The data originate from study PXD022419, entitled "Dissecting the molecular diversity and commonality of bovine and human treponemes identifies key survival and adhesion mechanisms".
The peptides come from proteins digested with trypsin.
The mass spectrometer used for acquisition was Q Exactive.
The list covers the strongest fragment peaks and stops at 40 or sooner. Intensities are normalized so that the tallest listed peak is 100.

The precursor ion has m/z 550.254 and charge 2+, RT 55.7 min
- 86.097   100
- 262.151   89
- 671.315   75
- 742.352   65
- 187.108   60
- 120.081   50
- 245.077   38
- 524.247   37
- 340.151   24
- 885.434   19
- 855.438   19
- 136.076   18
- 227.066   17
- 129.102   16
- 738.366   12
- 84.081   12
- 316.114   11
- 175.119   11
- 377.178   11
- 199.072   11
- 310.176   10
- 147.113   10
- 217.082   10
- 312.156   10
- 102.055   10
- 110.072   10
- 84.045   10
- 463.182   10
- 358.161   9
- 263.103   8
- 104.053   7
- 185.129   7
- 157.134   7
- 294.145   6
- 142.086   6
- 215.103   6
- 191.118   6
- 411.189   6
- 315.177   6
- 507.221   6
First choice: EDLAFFDSR [90%]
Modified residues: none
Formula: C49H70N12O17
Share of listed intensity explained: 71%
Backbone bonds with an ion: 7 of 8
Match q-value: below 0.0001
Residues the ladder does not order: E1-D2
Fragment ions:
m/z 84.045: imm(E-18)
m/z 86.097: imm(L/I)
m/z 102.055: a1
m/z 120.081: imm(F)
m/z 157.134: int LA-28
m/z 175.119: y1
m/z 185.129: int LA
m/z 217.082: a2
m/z 227.066: b2-18
m/z 245.077: b2
m/z 262.151: y2
m/z 263.103: int FD
m/z 340.151: b3-18
m/z 358.161: b3
m/z 377.178: y3
m/z 411.189: b4-18
m/z 507.221: y4-17
m/z 524.247: y4
m/z 671.315: y5
m/z 742.352: y6
m/z 855.438: y7